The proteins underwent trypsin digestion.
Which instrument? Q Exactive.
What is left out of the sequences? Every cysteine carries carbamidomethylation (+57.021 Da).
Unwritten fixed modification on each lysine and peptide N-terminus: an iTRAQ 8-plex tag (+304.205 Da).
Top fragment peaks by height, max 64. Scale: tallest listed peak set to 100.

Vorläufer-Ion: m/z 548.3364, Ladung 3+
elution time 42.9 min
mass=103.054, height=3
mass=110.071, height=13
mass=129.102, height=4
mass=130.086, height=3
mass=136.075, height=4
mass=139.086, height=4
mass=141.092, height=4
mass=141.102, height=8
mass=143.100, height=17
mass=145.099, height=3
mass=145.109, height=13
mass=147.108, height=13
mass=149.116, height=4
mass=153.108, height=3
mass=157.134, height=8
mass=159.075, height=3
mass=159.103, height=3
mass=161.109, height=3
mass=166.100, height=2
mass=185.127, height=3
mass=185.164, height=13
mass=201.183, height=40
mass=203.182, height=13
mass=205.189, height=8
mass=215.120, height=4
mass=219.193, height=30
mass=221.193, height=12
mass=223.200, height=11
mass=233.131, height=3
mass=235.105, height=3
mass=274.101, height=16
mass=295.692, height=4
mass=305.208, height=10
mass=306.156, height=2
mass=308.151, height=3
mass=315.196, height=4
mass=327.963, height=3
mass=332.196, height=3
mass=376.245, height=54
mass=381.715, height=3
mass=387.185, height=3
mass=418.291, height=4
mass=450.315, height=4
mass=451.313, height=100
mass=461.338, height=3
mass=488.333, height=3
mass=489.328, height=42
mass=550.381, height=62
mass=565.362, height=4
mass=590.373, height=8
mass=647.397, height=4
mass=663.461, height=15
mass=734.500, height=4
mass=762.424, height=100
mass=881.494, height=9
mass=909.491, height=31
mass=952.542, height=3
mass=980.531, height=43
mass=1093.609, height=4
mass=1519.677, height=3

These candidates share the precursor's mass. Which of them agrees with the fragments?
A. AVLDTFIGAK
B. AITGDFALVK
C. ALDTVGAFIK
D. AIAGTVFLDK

Which one? B, AITGDFALVK. The number of matched b and y ions is 2 for A, 12 for B, 3 for C and 3 for D.

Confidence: 0.99
Identified fragments: 451.313 [y1], 762.424 [b5], 550.381 [y2], 376.245 [b1], 980.531 [b7], 489.328 [b2], 909.491 [b6], 274.101 [int(TGD)], 663.461 [y3], 305.208 [intact tag], 881.494 [a6], 590.373 [b3], 157.134 [int(AL-CO)], 734.500 [y4], 647.397 [b4], 1093.609 [b8], 185.127 [int(AL)], 387.185 [int(ITGD)], 461.338 [a2], 159.075 [int(TG)], 332.196 [int(FAL)]